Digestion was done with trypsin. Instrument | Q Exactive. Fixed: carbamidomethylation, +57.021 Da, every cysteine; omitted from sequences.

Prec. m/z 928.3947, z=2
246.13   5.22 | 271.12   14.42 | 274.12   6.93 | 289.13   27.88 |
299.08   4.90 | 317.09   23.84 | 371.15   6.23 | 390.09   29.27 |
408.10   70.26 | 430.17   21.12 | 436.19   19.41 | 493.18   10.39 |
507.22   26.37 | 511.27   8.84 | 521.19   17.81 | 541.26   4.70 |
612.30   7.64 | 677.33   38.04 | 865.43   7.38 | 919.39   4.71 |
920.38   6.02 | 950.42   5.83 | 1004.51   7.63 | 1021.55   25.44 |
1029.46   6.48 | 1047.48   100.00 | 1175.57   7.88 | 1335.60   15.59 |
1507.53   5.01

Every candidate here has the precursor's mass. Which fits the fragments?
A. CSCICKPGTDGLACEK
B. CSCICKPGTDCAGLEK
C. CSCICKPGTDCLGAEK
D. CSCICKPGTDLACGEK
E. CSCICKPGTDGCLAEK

It's A: CSCICKPGTDGLACEK.

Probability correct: 99%
Peaks accounted for: y3 = 436.19 | y4 = 507.22 | y6 = 677.33 | y9 = 950.42 | y10 = 1047.48 | y11 = 1175.57 | y12 = 1335.60 | b3 = 408.10 | b4 = 521.19 | y10-H2O = 1029.46 | b3-H2O = 390.09 | p-H2O^2 = 919.39 | internal CI-CO = 246.13 | internal CI = 274.12 | internal CK = 289.13 | internal PGTD = 371.15 | internal PGTDGL = 541.26